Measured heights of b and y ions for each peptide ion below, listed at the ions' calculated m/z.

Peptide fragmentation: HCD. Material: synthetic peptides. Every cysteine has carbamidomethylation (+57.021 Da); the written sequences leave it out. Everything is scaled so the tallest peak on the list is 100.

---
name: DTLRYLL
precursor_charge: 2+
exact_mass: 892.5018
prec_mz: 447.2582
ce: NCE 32
peaks:
  132.102: 53.0  # y1
  217.082: 16.0  # b2
  243.637: 5.0  # b4^2
  245.186: 7.0  # y2
  325.169: 2.0  # b5^2
  486.267: 61.0  # b4
  564.350: 36.0  # y4
  649.330: 60.0  # b5
  677.434: 100.0  # y5
  762.414: 34.0  # b6
  778.482: 4.0  # y6

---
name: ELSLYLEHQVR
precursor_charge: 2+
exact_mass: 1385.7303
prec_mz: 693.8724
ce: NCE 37
peaks:
  175.119: 23.0  # y1
  243.134: 29.0  # b2
  274.187: 11.0  # y2
  330.166: 21.0  # b3
  334.677: 3.0  # y5^2
  391.219: 8.0  # y6^2
  402.246: 16.0  # y3
  443.250: 3.0  # b4
  472.751: 14.0  # y7^2
  529.293: 4.0  # y8^2
  539.305: 67.0  # y4
  572.809: 6.0  # y9^2
  606.313: 2.0  # b5
  629.351: 2.0  # y10^2
  668.347: 66.0  # y5
  781.432: 84.0  # y6
  944.495: 100.0  # y7
  1057.579: 24.0  # y8
  1144.611: 50.0  # y9

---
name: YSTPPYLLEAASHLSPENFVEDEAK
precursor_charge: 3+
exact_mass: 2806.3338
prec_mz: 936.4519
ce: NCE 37
peaks:
  147.113: 38.0  # y1
  218.150: 62.0  # y2
  251.103: 26.0  # b2
  296.135: 7.0  # y5^2
  347.193: 25.0  # y3
  462.219: 50.0  # y4
  589.272: 9.0  # y10^2
  591.262: 66.0  # y5
  690.330: 40.0  # y6
  757.860: 7.0  # y13^2
  837.399: 27.0  # y7
  872.413: 5.0  # y16^2
  951.442: 30.0  # y8
  993.476: 17.0  # y18^2
  1050.018: 5.0  # y19^2
  1131.550: 4.0  # y20^2
  1177.537: 100.0  # y10
  1180.076: 8.0  # y21^2
  1264.569: 78.0  # y11
  1377.653: 32.0  # y12
  1514.712: 11.0  # y13
  1601.744: 11.0  # y14
  1672.781: 5.0  # y15
  1743.818: 6.0  # y16
  1872.861: 5.0  # y17

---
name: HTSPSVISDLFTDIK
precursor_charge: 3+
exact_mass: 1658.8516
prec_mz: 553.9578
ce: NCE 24
peaks:
  147.113: 5.0  # y1
  239.114: 3.0  # b2
  260.197: 9.0  # y2
  305.153: 7.0  # b6^2
  326.146: 2.0  # b3
  361.695: 23.0  # b7^2
  368.716: 2.0  # y6^2
  375.224: 5.0  # y3
  405.211: 11.0  # b8^2
  462.725: 2.0  # b9^2
  469.745: 5.0  # y8^2
  476.271: 14.0  # y4
  510.231: 16.0  # b5
  519.267: 4.0  # b10^2
  526.287: 8.0  # y9^2
  592.801: 1.0  # b11^2
  609.299: 100.0  # b6
  623.340: 46.0  # y5
  722.383: 15.0  # b7
  736.424: 20.0  # y6
  809.415: 2.0  # b8
  851.451: 28.0  # y7
  924.442: 18.0  # b9
  938.483: 70.0  # y8
  1037.526: 3.0  # b10
  1051.567: 10.0  # y9

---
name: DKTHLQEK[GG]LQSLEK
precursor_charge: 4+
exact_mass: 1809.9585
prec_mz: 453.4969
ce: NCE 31
peaks:
  147.113: 50.0  # y1
  173.092: 3.0  # b3^2
  241.622: 6.0  # b4^2
  244.129: 19.0  # b2
  276.155: 30.0  # y2
  298.164: 10.0  # b5^2
  302.669: 3.0  # y5^2
  345.177: 6.0  # b3
  362.193: 14.0  # b6^2
  365.524: 4.0  # b8^3
  389.239: 25.0  # y3
  403.219: 8.0  # b9^3
  406.223: 9.0  # y9^3
  426.714: 18.0  # b7^2
  476.271: 100.0  # y4
  482.236: 37.0  # b4
  547.783: 15.0  # b8^2
  595.320: 18.0  # b5
  604.330: 43.0  # y5
  668.354: 7.0  # b10^2
  717.414: 15.0  # y6
  852.421: 15.0  # b7

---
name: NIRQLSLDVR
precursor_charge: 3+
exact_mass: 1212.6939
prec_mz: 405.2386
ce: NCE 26
peaks:
  175.119: 5.0  # y1
  228.134: 5.0  # b2
  251.653: 5.0  # y4^2
  256.651: 8.0  # b4^2
  274.187: 100.0  # y2
  295.169: 2.0  # y5^2
  313.193: 3.0  # b5^2
  356.709: 6.0  # b6^2
  384.235: 5.0  # b3
  389.214: 47.0  # y3
  493.791: 49.0  # y8^2
  502.298: 42.0  # y4
  512.294: 30.0  # b4
  550.333: 14.0  # y9^2
  589.330: 49.0  # y5
  625.378: 14.0  # b5
  702.414: 4.0  # y6
  712.410: 12.0  # b6
  830.473: 1.0  # y7

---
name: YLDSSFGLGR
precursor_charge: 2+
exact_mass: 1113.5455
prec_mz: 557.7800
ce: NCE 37
peaks:
  175.119: 8.0  # y1
  232.140: 6.0  # y2
  277.155: 9.0  # b2
  345.224: 3.0  # y3
  392.182: 4.0  # b3
  402.246: 14.0  # y4
  549.314: 14.0  # y5
  636.346: 16.0  # y6
  723.378: 57.0  # y7
  838.405: 100.0  # y8
  951.489: 19.0  # y9

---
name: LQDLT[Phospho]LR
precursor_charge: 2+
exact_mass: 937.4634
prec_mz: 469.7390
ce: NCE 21
peaks:
  175.119: 6.0  # y1
  242.150: 56.0  # b2
  288.203: 14.0  # y2
  357.177: 11.0  # b3
  413.197: 21.0  # y6^2
  469.217: 25.0  # y3
  582.301: 9.0  # y4
  697.328: 100.0  # y5
  825.387: 6.0  # y6

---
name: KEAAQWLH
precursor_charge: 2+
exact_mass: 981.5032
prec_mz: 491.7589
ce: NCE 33
peaks:
  156.077: 100.0  # y1
  258.145: 4.0  # b2
  269.161: 14.0  # y2
  329.182: 2.0  # b3
  455.240: 7.0  # y3
  528.278: 3.0  # b5
  583.299: 2.0  # y4
  654.336: 4.0  # y5
  714.357: 4.0  # b6
  725.373: 10.0  # y6
  827.441: 4.0  # b7
  854.416: 6.0  # y7

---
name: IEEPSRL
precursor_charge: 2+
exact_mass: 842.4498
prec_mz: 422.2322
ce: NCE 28
peaks:
  132.102: 7.0  # y1
  236.648: 10.0  # y4^2
  243.134: 57.0  # b2
  288.203: 1.0  # y2
  356.685: 2.0  # b6^2
  365.690: 1.0  # y6^2
  372.177: 5.0  # b3
  375.235: 4.0  # y3
  472.288: 95.0  # y4
  601.330: 100.0  # y5
  712.362: 10.0  # b6
  730.373: 83.0  # y6

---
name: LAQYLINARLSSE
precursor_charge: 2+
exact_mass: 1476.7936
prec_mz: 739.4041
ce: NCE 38
peaks:
  148.060: 8.0  # y1
  185.128: 34.0  # b2
  235.092: 9.0  # y2
  313.187: 52.0  # b3
  476.250: 13.0  # b4
  591.310: 12.0  # y5
  662.347: 22.0  # y6
  776.390: 88.0  # y7
  889.474: 100.0  # y8
  1002.558: 83.0  # y9
  1043.600: 5.0  # b9
  1165.621: 75.0  # y10
  1293.680: 10.0  # y11
  1364.717: 6.0  # y12

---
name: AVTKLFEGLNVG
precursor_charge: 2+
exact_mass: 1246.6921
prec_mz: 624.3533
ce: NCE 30
peaks:
  171.113: 65.0  # b2
  175.108: 52.0  # y2
  272.160: 10.0  # b3
  289.151: 17.0  # y3
  395.229: 3.0  # b7^2
  400.255: 9.0  # b4
  423.740: 8.0  # b8^2
  459.256: 3.0  # y5
  480.282: 10.0  # b9^2
  513.340: 27.0  # b5
  537.303: 10.0  # b10^2
  586.837: 31.0  # b11^2
  588.299: 4.0  # y6
  660.408: 26.0  # b6
  735.367: 3.0  # y7
  789.451: 66.0  # b7
  846.472: 65.0  # b8
  959.556: 72.0  # b9
  976.546: 4.0  # y9
  1073.599: 100.0  # b10
  1077.594: 12.0  # y10

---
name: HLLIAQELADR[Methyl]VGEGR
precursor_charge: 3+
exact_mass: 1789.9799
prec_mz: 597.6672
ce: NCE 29
peaks:
  232.140: 6.0  # y2
  251.150: 34.0  # b2
  344.198: 6.0  # y6^2
  364.234: 7.0  # b3
  477.318: 3.0  # b4
  493.773: 3.0  # y9^2
  548.355: 1.0  # b5
  622.323: 5.0  # y11^2
  657.842: 20.0  # y12^2
  687.390: 2.0  # y6
  714.384: 32.0  # y13^2
  770.926: 100.0  # y14^2
  780.431: 4.0  # b14^2
  805.457: 2.0  # b7
  827.468: 33.0  # y15^2